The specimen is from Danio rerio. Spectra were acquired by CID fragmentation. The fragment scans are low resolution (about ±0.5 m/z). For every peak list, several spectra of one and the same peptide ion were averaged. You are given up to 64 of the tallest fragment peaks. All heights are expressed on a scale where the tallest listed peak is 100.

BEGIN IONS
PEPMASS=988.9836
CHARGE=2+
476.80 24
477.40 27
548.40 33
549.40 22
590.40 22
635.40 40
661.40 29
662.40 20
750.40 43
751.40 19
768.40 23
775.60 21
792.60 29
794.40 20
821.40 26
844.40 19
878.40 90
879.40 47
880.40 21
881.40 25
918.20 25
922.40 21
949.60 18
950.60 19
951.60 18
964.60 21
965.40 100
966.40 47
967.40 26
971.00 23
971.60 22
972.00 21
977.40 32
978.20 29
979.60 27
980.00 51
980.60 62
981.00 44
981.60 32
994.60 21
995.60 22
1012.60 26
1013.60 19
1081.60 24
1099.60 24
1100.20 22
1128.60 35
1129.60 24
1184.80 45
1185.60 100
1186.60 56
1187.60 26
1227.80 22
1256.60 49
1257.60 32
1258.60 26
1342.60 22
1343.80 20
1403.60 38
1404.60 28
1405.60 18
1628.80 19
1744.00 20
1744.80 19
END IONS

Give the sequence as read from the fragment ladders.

The 2+ precursor at m/z 988.9836 corresponds to a neutral mass of 1975.953 Da.

For the y series, read from the C-terminus and start from water plus a proton (19.018):
y 477.40: +458.38 = residues not identified by this step
y 548.40: +71.00 = A
y 635.40: +87.00 = S
y 750.40: +115.00 = D
y 821.40: +71.00 = A
y 878.40: +57.00 = G
y 965.40: +87.00 = S
y 1128.60: +163.20 = Y
y 1185.60: +57.00 = G
y 1256.60: +71.00 = A
y 1403.60: +147.00 = F
From the last y ion up to MH+: 573.36 = residues not identified by this step

b fragments, read from the N-terminus, starting with one proton (1.007):
b 792.60: +791.59 = residues not identified by this step
b 1012.60: +220.00 = a gap that could be G + Y
b 1099.60: +87.00 = S
b 1227.80: +128.20 = a gap that could be K/Q, or A + G
b 1628.80: +401.00 = residues not identified by this step
b 1744.00: +115.20 = D
Mass difference, last b ion to MH+ minus H2O: 214.95 = a gap that could be K/Q + S, or N + T

b 1628.80 plus y 477.40 differs from the neutral mass plus two protons by 128.23 = K/Q

From these steps alone: [573.36 Da]FAGYSGADSA(K/Q)D[214.95 Da].

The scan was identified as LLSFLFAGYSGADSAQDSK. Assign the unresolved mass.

573.36 Da is LLSFL, whose residues add up to 573.353.
214.95 Da is SK, whose residues add up to 215.127.
Total: 1975.953 Da calculated, 1975.953 Da from the precursor.

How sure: 99%
Ion assignments: 477.40 -> y4, 548.40 -> y5, 635.40 -> y6, 750.40 -> y7, 821.40 -> y8, 878.40 -> y9, 965.40 -> y10, 1128.60 -> y11, 1185.60 -> y12, 1256.60 -> y13, 1403.60 -> y14, 792.60 -> b7, 1012.60 -> b9, 1099.60 -> b10, 1227.80 -> b12, 1628.80 -> b16, 1744.00 -> b17, 994.60 -> b9-18, 1081.60 -> b10-18, 980.00 -> parent-18^2, 751.40 -> y7 M+1, 879.40 -> y9 M+1, 966.40 -> y10 M+1, 1013.60 -> b9 M+1, 1129.60 -> y11 M+1, 1186.60 -> y12 M+1, 1257.60 -> y13 M+1, 1404.60 -> y14 M+1, 1744.80 -> b17 M+1